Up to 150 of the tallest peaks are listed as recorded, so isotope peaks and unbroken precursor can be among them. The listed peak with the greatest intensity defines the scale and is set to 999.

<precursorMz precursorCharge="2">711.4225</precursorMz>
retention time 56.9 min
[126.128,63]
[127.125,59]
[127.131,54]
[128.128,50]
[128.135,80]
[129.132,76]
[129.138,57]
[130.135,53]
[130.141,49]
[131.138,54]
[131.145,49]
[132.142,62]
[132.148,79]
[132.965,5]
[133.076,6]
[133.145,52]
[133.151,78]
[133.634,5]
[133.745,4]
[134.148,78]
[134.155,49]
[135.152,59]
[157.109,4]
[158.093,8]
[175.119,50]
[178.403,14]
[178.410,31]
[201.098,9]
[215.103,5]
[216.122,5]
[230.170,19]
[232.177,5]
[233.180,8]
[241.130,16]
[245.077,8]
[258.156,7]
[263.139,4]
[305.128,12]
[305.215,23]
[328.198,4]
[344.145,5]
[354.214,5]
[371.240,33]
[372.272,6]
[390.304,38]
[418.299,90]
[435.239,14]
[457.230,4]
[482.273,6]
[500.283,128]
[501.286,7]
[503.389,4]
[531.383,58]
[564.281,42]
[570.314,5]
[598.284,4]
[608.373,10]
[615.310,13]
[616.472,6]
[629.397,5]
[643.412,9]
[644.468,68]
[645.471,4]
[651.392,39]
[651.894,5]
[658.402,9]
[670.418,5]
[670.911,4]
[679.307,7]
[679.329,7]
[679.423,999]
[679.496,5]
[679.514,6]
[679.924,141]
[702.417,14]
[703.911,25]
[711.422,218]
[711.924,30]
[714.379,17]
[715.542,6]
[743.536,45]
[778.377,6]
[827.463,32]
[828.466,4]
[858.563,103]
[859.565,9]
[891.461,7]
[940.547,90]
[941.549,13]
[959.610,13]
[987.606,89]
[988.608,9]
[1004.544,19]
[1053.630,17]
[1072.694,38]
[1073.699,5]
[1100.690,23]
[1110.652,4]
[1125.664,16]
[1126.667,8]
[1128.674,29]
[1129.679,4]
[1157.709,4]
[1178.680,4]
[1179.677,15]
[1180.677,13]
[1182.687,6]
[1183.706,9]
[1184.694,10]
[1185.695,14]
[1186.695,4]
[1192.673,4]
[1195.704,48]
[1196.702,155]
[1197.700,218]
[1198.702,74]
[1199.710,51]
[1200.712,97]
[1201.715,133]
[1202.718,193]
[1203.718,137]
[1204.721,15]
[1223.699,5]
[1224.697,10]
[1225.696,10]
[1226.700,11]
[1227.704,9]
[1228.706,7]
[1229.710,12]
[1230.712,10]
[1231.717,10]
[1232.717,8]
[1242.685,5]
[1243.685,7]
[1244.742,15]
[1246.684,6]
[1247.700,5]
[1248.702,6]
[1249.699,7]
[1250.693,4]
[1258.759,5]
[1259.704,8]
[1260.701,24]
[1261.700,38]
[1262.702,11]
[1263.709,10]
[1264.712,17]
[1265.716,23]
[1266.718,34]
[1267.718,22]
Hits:
#1 [TMTpro]-ILLVDEIM[Oxidation]R (prob. 0.99)
Share of listed intensity explained: 66%
Backbone bonds with an ion: 8 of 8
Observed mass: 1420.830 Da
Peptide ends: one end was not made by the enzyme
Order not shown by the fragments: none
Explained peaks: reporter at 126.128, reporter at 127.125, reporter at 127.131, reporter at 128.128, reporter at 128.135, reporter at 129.132, reporter at 129.138, reporter at 130.135, reporter at 130.141, reporter at 131.138, reporter at 131.145, reporter at 132.142, reporter at 132.148, reporter at 133.145, reporter at 133.151, reporter at 134.148, reporter at 134.155, reporter at 135.152, y1-H2O at 157.109, y1-NH3 at 158.093, y1 at 175.119, y2-CH4SO at 258.156, y2-NH3 at 305.128, intact tag at 305.215, int. VDE at 344.145, y3-CH4SO at 371.240, a1 at 390.304, b1 at 418.299, y3 at 435.239, int. LVDE at 457.230, y4-CH4SO at 500.283, y4-CH4SO 13C at 501.286, a2 at 503.389, b2 at 531.383, y4 at 564.281, y5-CH4SO at 615.310, a3 at 616.472, b3 at 644.468, b3 13C at 645.471, y5 at 679.307, p-CH4SO^2 at 679.423, p-CH4SO^2 13C at 679.924, p-H2O^2 at 702.417, p^2 at 711.422, p^2 13C at 711.924, y6-CH4SO at 714.379, a4 at 715.542, b4 at 743.536, y6 at 778.377, y7-CH4SO at 827.463, y7-CH4SO 13C at 828.466, b5 at 858.563, b5 13C at 859.565, y7 at 891.461, y8-CH4SO at 940.547, y8-CH4SO 13C at 941.549, a6 at 959.610, b6 at 987.606, b6 13C at 988.608, y8 at 1004.544, a7 at 1072.694, a7 13C at 1073.699, b7 at 1100.690, b8-H2O at 1229.710, b8-H2O 13C at 1230.712, b8-H2O 13C2 at 1231.717, b8-H2O 13C3 at 1232.717

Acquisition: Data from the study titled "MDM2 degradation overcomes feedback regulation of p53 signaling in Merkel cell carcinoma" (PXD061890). organism=Homo sapiens. Digestion was done with trypsin. Fragmentation: HCD; instrument: Orbitrap Fusion Lumos.